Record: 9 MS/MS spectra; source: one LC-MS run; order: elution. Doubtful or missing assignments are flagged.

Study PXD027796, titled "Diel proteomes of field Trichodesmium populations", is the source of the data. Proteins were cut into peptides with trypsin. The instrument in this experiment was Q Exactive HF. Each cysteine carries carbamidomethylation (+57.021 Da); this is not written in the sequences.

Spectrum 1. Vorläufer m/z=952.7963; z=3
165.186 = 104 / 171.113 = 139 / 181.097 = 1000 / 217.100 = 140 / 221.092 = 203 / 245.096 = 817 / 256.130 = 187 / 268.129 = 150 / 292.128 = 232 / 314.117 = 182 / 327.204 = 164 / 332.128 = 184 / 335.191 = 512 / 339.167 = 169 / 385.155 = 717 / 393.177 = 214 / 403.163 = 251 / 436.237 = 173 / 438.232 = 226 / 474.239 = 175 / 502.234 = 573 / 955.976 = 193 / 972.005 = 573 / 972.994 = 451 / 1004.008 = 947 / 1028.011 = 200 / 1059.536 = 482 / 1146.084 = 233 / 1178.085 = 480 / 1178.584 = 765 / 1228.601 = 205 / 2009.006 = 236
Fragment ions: 335.191: y3 | 436.237: y4 | 1004.008: y18²⁺ | 1178.085: y21²⁺ | 245.096: b2 | 332.128: b3 | 403.163: b4 | 502.234: b5 | 972.005: y18-CH4SO²⁺ | 1059.536: y19-NH3²⁺ | 1146.084: y21-CH4SO²⁺ | 181.097: b2-CH4SO | 268.129: b3-CH4SO | 314.117: b3-H2O | 339.167: b4-CH4SO | 385.155: b4-H2O | 438.232: b5-CH4SO | 217.100: a2 | 474.239: a5 | 171.113: int. AV | 221.092: int. GY | 256.130: int. PSA | 292.128: int. YQ | 1178.584: y21²⁺ 13C
Best hit: M(ox)PSAVGYQPTLGTEM(ox)GELQERITSTK 90%
Elemental formula: C120H198N32O44S2 | Mass error: -0.4 ppm | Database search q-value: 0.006

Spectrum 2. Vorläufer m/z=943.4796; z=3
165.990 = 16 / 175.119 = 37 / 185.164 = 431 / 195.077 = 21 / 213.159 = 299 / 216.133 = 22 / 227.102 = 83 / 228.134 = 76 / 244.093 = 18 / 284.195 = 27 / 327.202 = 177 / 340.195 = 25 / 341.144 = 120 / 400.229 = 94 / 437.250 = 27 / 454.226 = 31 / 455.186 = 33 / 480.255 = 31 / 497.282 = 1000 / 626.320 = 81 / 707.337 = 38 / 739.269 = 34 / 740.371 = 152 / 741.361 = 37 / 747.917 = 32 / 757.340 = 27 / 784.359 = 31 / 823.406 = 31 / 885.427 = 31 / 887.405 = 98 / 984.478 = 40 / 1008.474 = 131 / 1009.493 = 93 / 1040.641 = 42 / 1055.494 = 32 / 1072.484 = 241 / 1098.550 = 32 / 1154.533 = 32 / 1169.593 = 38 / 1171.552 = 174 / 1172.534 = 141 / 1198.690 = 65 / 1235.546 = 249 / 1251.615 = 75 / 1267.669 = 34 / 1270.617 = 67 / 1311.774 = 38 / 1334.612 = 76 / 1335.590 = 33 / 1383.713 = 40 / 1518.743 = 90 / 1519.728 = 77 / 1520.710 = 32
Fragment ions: 175.119: y1 | 400.229: y4 | 497.282: y5 | 626.320: y6 | 740.371: y7 | 887.405: y8 | 1072.484: y10 | 1235.546: y11 | 1334.612: y12 | 1518.743: y14 | 1251.615: y23²⁺ | 213.159: b2 | 327.202: b3 | 747.917: b14²⁺ | 480.255: y5-NH3 | 823.406: y8-CH4SO | 1171.552: y11-CH4SO | 1270.617: y12-CH4SO | 185.164: a2 | 216.133: int. SK | 227.102: int. PE | 228.134: int. IN | 244.093: int. EN | 284.195: int. VAL | 341.144: int. NPE | 454.226: int. INPE | 455.186: int. NPEN
Best hit: VINPENLSESKVALVYGQM(ox)NEPPGAR 90%
Elemental formula: C122H198N34O41S | Mass error: -0.2 ppm | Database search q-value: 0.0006

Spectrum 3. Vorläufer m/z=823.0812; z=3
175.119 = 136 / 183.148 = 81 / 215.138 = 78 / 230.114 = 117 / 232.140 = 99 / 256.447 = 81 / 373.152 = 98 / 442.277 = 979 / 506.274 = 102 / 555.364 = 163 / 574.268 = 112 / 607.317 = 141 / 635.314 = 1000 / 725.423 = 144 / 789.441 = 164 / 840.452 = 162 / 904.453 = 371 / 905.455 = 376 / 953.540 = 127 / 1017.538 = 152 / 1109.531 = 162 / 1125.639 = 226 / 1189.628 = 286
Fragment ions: 175.119: y1 | 232.140: y2 | 442.277: y4 | 555.364: y5 | 904.453: y8 | 1017.538: y9 | 1189.628: y11 | 506.274: b4 | 635.314: b5 | 840.452: y8-CH4SO | 953.540: y9-CH4SO | 574.268: b10-H2O²⁺ | 607.317: a5 | 215.138: int. IT | 230.114: int. QT | 373.152: int. PM(ox)Q | 905.455: y8 13C
Best hit: RSVYEPM(ox)QTGITAIDSM(ox)IPIGR 90%
Elemental formula: C105H175N29O35S2 | Mass error: -1.2 ppm | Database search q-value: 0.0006

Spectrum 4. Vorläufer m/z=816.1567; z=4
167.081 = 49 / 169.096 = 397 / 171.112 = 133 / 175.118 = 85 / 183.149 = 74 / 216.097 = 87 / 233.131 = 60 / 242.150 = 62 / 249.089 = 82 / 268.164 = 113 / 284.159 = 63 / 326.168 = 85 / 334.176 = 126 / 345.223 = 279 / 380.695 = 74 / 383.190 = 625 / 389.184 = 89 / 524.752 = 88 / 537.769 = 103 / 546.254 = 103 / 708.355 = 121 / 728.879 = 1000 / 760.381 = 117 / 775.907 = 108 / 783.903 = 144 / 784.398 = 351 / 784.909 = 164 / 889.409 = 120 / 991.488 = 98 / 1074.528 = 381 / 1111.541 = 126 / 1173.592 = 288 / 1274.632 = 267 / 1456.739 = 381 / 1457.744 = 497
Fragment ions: 175.118: y1 | 345.223: y3 | 889.409: y7 | 1074.528: y9 | 537.769: y9²⁺ | 1173.592: y10 | 1456.739: y13 | 728.879: y13²⁺ | 171.112: b2 | 334.176: b3 | 783.903: y14-H2O²⁺ | 784.398: y14-NH3²⁺ | 169.096: int. PA | 242.150: int. LQ | 249.089: int. TM(ox) | 268.164: int. PAV | 284.159: int. PSV | 326.168: int. DPL | 383.190: int. PAVD | 389.184: int. M(ox)LQ | 1457.744: y13 13C
Best hit: GIYPAVDPLDSTSTM(ox)LQPSVVGKEHYDVAR 90%
Elemental formula: C143H225N37O48S | Mass error: -1.4 ppm | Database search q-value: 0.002

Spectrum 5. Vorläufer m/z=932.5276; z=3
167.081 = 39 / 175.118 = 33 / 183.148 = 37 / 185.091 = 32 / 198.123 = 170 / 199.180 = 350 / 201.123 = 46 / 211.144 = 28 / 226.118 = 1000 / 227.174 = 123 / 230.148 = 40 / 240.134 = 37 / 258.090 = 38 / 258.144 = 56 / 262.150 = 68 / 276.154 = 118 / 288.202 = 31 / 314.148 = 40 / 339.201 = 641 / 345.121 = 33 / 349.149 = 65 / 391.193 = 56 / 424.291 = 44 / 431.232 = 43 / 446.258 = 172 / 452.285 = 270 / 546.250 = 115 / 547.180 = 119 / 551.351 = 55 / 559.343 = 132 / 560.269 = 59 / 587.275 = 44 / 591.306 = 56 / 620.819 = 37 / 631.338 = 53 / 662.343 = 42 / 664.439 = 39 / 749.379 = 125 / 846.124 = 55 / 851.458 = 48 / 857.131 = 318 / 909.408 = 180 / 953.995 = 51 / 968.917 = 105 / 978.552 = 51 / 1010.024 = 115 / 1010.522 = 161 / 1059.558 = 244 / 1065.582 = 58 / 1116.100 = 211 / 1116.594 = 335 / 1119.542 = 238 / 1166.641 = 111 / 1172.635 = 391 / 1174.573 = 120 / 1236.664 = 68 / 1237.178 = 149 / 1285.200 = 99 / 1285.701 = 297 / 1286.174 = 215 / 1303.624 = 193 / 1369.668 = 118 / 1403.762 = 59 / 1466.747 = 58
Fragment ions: 276.154: y2 | 446.258: y4 | 559.343: y5 | 978.552: y9 | 1065.582: y10 | 1166.641: y11 | 1466.747: y14 | 1010.024: y19²⁺ | 1059.558: y20²⁺ | 1116.100: y21²⁺ | 1172.635: y22²⁺ | 1236.664: y23²⁺ | 1285.200: y24²⁺ | 857.131: y24³⁺ | 227.174: b2 | 452.285: b4 | 258.144: y2-H2O | 199.180: a2 | 424.291: a4 | 339.201: int. IPQ | 551.351: int. PQLIV | 664.439: int. PQLIVI | 1010.522: y19²⁺ 13C | 1116.594: y21²⁺ 13C
Best hit: LIPQLIVIRPADGNETSGAYKIAVEK 99%
Elemental formula: C126H211N33O38 | Mass error: +0.6 ppm | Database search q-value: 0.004

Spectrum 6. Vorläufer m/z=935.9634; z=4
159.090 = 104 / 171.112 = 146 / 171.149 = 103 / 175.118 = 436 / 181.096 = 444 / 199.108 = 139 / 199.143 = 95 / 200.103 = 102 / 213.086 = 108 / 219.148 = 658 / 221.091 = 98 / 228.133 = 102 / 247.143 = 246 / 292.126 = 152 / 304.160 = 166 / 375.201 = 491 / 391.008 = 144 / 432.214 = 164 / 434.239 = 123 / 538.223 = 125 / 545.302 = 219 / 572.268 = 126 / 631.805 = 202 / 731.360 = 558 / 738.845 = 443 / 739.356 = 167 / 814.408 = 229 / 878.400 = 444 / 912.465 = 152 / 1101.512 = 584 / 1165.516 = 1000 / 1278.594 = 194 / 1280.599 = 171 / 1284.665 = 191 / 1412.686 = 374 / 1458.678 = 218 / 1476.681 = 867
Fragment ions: 175.118: y1 | 304.160: y2 | 432.214: y3 | 545.302: y4 | 731.360: y6 | 878.400: y7 | 1165.516: y10 | 1278.594: y11 | 1476.681: y13 | 738.845: y13²⁺ | 247.143: b2 | 375.201: b3 | 1101.512: y10-CH4SO | 1412.686: y13-CH4SO | 1458.678: y13-H2O | 219.148: a2 | 171.112: int. LG | 181.096: int. PT-H2O | 199.108: int. PT | 200.103: int. QA | 221.091: int. GY | 228.133: int. VQ | 292.126: int. YQ
Best hit: FVQAGSEVSALLGRM(ox)PSAVGYQPTLGTEM(ox)GELQER 90%
Elemental formula: C160H258N44O55S2 | Mass error: +1.6 ppm | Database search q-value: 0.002

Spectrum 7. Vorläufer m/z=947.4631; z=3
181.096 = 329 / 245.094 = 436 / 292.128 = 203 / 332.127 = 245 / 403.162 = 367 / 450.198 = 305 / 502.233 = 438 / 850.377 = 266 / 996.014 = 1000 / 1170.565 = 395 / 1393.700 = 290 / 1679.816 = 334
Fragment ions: 1679.816: y15 | 996.014: y18²⁺ | 245.094: b2 | 332.127: b3 | 403.162: b4 | 502.233: b5 | 850.377: b8 | 181.096: b2-CH4SO | 292.128: int. YQ
Best hit: M(ox)PSAVGYQPTLGTEMGELQERITSTK 60% / other 40%

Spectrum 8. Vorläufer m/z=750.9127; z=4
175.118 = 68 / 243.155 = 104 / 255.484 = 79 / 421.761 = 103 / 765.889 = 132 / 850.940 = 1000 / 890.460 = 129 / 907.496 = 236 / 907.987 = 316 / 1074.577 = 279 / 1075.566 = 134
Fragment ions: 175.118: y1 | 765.889: y13²⁺ | 850.940: y15²⁺ | 890.460: b7 | 1074.577: b9
Best hit: YKELQDIIAILGLDELSEEDRLVVAR 60% / other 40%

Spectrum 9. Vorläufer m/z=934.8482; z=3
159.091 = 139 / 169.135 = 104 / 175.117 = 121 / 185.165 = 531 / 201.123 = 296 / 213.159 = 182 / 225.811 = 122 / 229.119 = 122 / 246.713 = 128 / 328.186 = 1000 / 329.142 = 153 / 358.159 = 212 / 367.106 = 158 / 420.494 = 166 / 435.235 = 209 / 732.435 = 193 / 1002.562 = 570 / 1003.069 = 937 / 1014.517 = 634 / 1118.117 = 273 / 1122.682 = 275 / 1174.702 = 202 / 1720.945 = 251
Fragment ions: 175.117: y1 | 435.235: y3 | 732.435: y6 | 1720.945: y15 | 1002.562: y18²⁺ | 213.159: b2 | 328.186: b3 | 185.165: a2 | 201.123: int. DL-CO | 229.119: int. DL | 358.159: int. DLE | 1003.069: y18²⁺ 13C
Best hit: LVDLETQPSVFETGIKVVDLLAPYR 90%
Elemental formula: C129H208N30O39 | Mass error: +0.5 ppm | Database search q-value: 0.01